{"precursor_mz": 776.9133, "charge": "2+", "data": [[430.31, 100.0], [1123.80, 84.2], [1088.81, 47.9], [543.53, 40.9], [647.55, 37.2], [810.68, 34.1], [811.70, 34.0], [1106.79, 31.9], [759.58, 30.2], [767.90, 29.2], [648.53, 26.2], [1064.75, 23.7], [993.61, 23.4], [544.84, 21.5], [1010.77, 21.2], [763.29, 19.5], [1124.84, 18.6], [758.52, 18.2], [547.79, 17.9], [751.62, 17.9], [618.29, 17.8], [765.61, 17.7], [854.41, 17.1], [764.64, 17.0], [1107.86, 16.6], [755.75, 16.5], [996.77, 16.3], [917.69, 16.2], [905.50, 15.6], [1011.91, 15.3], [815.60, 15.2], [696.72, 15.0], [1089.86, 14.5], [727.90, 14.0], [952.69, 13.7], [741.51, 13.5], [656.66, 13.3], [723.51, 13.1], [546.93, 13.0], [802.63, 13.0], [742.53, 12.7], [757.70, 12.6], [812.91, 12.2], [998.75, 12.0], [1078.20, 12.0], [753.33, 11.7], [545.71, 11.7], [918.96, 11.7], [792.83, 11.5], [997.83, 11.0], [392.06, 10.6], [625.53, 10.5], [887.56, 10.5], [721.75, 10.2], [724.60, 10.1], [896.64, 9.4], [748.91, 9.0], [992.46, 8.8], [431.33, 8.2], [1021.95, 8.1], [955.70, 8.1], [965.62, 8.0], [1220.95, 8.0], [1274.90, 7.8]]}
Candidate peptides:
#1 FLDLFM[+15.9949]NLLPASR (confidence 99%)
Molecular formula: C72H113N17O19S
Calculated mass: 1551.8119 Da
Precursor error: +0.1 ppm
Explained intensity: 36%
Bonds covered: 6 of 12
Residues whose order the peaks leave open: F1-L4, M6-N7, A11-R13
Explained peaks: 430.31 is y4, 1123.80 is b9, 543.53 is y5, 1106.79 is b9-NH3, 1064.75 is y9, 993.61 is b8-NH3, 1010.77 is b8, 1124.84 is b9 iso1, 765.61 is b6-H2O, 1107.86 is b9-NH3 iso1, 917.69 is y8, 1011.91 is b8 iso1, 656.66 is y6, 431.33 is y4 iso1, 1220.95 is b10

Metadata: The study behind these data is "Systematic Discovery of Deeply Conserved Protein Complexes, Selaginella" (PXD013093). Sample: Selaginella moellendorffii. Experimental condition: run type: fraction series; material: green tissue; extract: native protein extract, size exclusion chromatography; fraction: SEC fraction 06. Peptides were produced with trypsin as the protease. Recorded on Orbitrap Fusion Lumos. Fragment masses are of low resolution, good to about 0.5 m/z.